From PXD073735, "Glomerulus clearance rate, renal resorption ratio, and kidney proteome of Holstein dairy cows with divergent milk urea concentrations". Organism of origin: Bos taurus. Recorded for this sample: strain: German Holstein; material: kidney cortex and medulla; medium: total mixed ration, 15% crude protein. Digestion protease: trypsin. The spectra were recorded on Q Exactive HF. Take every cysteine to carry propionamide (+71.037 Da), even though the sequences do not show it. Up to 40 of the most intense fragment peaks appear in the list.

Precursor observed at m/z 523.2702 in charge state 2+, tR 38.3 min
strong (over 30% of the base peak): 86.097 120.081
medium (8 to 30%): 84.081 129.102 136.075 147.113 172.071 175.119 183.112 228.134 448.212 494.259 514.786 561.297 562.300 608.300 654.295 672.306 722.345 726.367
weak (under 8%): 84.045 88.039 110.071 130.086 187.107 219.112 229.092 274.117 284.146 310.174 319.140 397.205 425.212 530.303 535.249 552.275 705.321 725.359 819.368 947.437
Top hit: (-17.03)-QVINNPSYK [99%]
Modifications: cyclisation to pyroglutamate on the N-terminus
Formula: C47H72N12O15
Monoisotopic mass: 1044.5240 Da
Mass error: +1.8 ppm
Bonds covered: 6 of 8
Source protein: UDP-glucuronosyltransferase (LOC100138004, E1BBB3)
Residues: 433-441
Species: Bos taurus
Neutral mass: 1044.526 Da
Residues the ladder does not order: Q1-I3
Matched peaks: 84.045 [a1], 84.081 [immonium K-NH3], 86.097 [immonium L/I], 129.102 [y1-H2O], 130.086 [y1-NH3], 136.075 [immonium Y], 147.113 [y1], 183.112 [a2], 228.134 [internal IN], 229.092 [internal NN], 310.174 [y2], 397.205 [y3], 494.259 [y4], 535.249 [b5-NH3], 552.275 [b5], 608.300 [y5], 705.321 [y6-NH3], 722.345 [y6]